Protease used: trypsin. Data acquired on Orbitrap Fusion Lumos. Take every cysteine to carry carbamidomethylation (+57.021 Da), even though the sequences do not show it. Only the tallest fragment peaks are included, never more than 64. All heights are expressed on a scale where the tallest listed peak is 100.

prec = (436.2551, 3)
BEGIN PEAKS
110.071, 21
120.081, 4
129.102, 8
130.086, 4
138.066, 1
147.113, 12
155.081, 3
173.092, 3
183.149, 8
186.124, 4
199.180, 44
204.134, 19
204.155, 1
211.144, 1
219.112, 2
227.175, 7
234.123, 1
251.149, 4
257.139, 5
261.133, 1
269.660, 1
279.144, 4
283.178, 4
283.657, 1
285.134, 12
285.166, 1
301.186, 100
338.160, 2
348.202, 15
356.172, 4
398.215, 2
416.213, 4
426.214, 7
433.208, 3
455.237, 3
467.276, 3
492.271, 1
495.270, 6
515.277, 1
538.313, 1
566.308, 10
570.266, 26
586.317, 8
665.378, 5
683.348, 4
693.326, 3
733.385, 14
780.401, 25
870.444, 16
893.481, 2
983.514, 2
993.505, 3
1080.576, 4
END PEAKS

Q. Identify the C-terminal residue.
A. Lysine [K].

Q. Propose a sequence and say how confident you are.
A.
1. LLPLHFAVDPGK (prob. 99%)

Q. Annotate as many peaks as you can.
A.
110.071  imm. H
120.081  imm. F
129.102  y1-H2O
130.086  y1-NH3
147.113  y1
155.081  int. PG
183.149  int. LP-CO
186.124  y2-H2O
199.180  a2
204.134  y2
211.144  int. LP
219.112  int. FA
227.175  b2
251.149  int. LH
257.139  int. HF-CO
283.178  y3-H2O
285.134  int. HF
301.186  y3
348.202  int. PLH
356.172  int. HFA
398.215  int. LHF
416.213  y4
433.208  int. FAVD
455.237  int. HFAV
492.271  y9^2
495.270  int. PLHF
515.277  y5
566.308  int. PLHFA
586.317  y6
665.378  int. PLHFAV
733.385  y7
870.444  y8
1080.576  y10

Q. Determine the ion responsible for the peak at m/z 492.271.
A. The peak at m/z 492.271 is y9^2: the last 9 residues (LHFAVDPGK), charge 2+.

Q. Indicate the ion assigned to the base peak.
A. For m/z 301.186, the assignment is y3: the last 3 residues (PGK), charge 1+.

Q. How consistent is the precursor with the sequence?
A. Calc. m/z 436.2554, error -0.8 ppm.

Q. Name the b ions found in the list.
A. b2.